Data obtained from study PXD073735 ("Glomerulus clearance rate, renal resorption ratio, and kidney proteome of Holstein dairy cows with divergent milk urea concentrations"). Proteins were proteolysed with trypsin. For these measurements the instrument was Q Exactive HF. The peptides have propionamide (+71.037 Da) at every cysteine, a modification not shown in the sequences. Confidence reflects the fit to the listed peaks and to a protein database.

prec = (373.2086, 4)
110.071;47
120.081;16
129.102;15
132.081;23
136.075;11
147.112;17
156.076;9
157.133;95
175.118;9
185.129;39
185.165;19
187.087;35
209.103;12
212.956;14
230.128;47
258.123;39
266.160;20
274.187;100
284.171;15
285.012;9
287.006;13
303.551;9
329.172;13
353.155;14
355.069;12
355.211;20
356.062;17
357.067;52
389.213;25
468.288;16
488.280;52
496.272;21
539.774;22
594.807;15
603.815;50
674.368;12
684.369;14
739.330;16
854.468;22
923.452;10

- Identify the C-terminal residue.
  K, lysine.

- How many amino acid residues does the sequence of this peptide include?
  15 residues.

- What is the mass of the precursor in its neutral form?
  1488.805 Da, obtained as 4 × (m/z − 1.00728).

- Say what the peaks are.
  110.071 is H immonium; 129.102 is y1-H2O; 147.112 is y1; 157.133 is a2; 185.129 is b2; 266.160 is y2-H2O; 284.171 is y2; 353.155 is internal GASH; 355.211 is y3; 468.288 is y4; 496.272 is y9++; 594.807 is y12-H2O++; 603.815 is y12++; 684.369 is y6; 854.468 is y8

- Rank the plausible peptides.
  ALVGASHGITDLAHK (0.99)